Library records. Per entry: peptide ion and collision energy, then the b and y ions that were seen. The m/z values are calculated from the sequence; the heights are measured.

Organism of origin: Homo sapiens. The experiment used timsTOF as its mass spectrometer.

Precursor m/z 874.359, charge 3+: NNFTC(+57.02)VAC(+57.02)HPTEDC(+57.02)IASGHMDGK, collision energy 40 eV
204.134 68 y(2)
229.093 88 b(2)
376.162 54 b(3)
477.209 86 b(4)
552.721 81 b(9)^2
587.261 78 y(5)
644.282 36 y(6)
716.293 96 b(12)^2
731.314 81 y(7)
736.308 56 b(6)
802.351 32 y(8)
807.345 38 b(7)
827.851 74 y(15)^2
907.866 59 y(16)^2
915.435 54 y(9)
943.385 72 y(17)^2
992.919 40 y(18)^2
1072.934 100 y(19)^2
1075.466 41 y(10)
1086.438 41 b(19)^2
1104.435 20 b(9)
1123.458 37 y(20)^2
1196.993 99 y(21)^2

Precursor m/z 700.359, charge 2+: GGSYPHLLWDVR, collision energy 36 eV
274.187 83 y(2)
575.294 64 y(4)
599.257 68 b(6)
688.378 64 y(5)
712.341 100 b(7)
801.462 78 y(6)
938.521 47 y(7)
1035.573 31 y(8)

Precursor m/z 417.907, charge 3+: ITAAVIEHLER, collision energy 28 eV
417.246 55 y(3)
448.253 100 y(7)^2
554.305 54 y(4)
683.347 93 y(5)
796.431 72 y(6)
835.467 86 b(8)
895.500 24 y(7)
966.537 71 y(8)
1037.574 46 y(9)

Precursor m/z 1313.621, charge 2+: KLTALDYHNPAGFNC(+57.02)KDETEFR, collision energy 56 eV
322.187 86 y(2)
451.230 12 y(3)
527.355 89 b(5)
642.382 100 b(6)
796.347 62 y(6)
805.445 99 b(7)
942.504 38 b(8)
1056.547 67 b(9)
1684.738 14 y(14)

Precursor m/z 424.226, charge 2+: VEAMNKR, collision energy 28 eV
300.155 19 b(3)
303.214 32 y(2)
417.257 25 y(3)
548.297 27 y(4)
619.334 100 y(5)
748.377 94 y(6)

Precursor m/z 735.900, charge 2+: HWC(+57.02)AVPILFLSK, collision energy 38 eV
494.297 34 y(4)
654.282 38 b(5)
720.465 46 y(6)
817.518 100 y(7)
864.419 11 b(7)
1237.655 54 b(10)

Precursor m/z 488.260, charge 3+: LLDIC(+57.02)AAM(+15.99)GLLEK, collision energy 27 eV
342.202 29 b(3)
389.212 52 y(7)^2
504.746 63 y(9)^2
561.288 65 y(10)^2
618.802 77 y(11)^2
675.344 100 y(12)^2
777.417 52 y(7)
1008.485 30 y(9)
1121.569 41 y(10)

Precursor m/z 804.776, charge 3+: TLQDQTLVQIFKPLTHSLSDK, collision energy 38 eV
343.198 59 b(3)
349.172 23 y(3)
458.225 46 b(4)
499.269 53 y(9)^2
549.288 26 y(5)
563.317 43 y(10)^2
586.283 48 b(5)
636.851 100 y(11)^2
686.347 28 y(6)
757.422 79 y(13)^2
787.394 31 y(7)
806.956 56 y(14)^2
813.467 27 b(14)^2
863.499 55 y(15)^2
863.991 39 b(15)^2
899.483 20 b(8)
900.479 5 y(8)
914.022 13 y(16)^2
978.052 33 y(17)^2
997.531 30 y(9)
1035.565 43 y(18)^2
1099.594 46 y(19)^2
1125.626 23 y(10)
1140.626 31 b(10)
1272.695 27 y(11)

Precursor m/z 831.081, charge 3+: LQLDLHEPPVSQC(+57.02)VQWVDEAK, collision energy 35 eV
470.261 40 b(4)
473.753 69 b(8)^2
561.288 30 y(5)
567.766 54 y(9)^2
631.795 58 y(10)^2
675.311 68 y(11)^2
679.359 54 b(12)^2
747.367 43 y(6)
759.375 100 b(13)^2
808.909 61 b(14)^2
821.898 69 y(14)^2
849.446 69 b(7)
872.938 36 b(15)^2
875.426 35 y(7)
974.494 44 y(8)
1125.547 69 y(19)^2
1134.525 8 y(9)
1137.547 7 b(19)^2
1142.620 45 b(10)
1229.652 29 b(11)
1349.615 28 y(11)